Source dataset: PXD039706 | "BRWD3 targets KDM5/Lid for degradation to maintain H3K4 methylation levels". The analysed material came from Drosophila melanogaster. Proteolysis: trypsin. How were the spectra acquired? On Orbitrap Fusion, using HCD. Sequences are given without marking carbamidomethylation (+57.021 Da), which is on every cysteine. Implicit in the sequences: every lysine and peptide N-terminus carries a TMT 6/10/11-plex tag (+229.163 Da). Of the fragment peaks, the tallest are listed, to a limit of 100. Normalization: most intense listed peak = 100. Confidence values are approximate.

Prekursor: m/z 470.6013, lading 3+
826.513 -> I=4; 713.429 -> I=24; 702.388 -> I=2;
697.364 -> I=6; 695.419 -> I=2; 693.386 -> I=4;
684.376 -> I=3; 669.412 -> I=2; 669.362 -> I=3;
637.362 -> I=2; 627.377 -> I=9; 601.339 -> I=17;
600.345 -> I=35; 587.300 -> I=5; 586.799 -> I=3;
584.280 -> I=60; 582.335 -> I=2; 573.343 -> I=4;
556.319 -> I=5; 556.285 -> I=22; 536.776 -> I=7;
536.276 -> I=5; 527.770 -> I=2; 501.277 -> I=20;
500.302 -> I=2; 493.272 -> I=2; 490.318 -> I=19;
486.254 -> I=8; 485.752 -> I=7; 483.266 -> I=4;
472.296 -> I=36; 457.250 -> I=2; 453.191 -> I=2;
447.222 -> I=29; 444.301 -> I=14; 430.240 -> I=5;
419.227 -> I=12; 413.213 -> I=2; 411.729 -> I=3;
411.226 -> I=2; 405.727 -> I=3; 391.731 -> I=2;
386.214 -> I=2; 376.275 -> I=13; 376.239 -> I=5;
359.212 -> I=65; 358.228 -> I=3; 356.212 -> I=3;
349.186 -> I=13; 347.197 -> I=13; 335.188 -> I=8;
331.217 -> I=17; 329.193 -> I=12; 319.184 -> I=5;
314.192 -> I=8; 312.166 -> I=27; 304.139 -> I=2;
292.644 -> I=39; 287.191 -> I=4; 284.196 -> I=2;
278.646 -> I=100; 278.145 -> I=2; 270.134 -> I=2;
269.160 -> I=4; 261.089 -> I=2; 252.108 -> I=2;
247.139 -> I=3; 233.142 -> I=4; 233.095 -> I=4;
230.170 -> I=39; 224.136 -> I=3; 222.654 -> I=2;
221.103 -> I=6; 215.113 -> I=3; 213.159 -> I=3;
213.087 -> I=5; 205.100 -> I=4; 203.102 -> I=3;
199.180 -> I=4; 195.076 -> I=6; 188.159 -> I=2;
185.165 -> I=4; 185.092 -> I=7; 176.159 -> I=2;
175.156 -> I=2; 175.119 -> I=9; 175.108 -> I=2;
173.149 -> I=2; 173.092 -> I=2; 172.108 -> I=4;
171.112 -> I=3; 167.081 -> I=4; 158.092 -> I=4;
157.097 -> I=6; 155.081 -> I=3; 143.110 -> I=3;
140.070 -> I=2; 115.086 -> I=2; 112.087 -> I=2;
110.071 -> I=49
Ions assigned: 175.119 y1 +R, 329.193 y3 +PG, 430.240 y4 +T, 501.277 y5 +A, 600.345 y6 +V, 713.429 y7 +I, 826.513 y8 +L, 287.191 b1 +G, 447.222 b2 +C, 584.280 b3 +H, 292.644 b3^2+, 697.364 b4 +L, 349.186 b4^2+, 405.727 b5^2+ +I, 158.092 y1-NH3, 215.113 y2-NH3, 312.166 y3-NH3, 413.213 y4-NH3, 483.266 y5-H2O, 582.335 y6-H2O, 695.419 y7-H2O, 419.227 a2, 556.285 a3, 155.081 int(PG), 171.112 int(VA), 173.092 int(AT), 185.165 int(IV-CO), 213.159 int(IV), 284.196 int(IVA), 110.071 immonium H, 112.087 immonium R-NH3, 230.170 intact tag
Peptide call: GCHLIVATPGR
Confidence: 99%
Elemental formula: C58[13C]4H105N18[15N]O16S
Precursor error: +0.6 ppm
Share of listed intensity explained: 47%
Cleavages seen: 9 of 10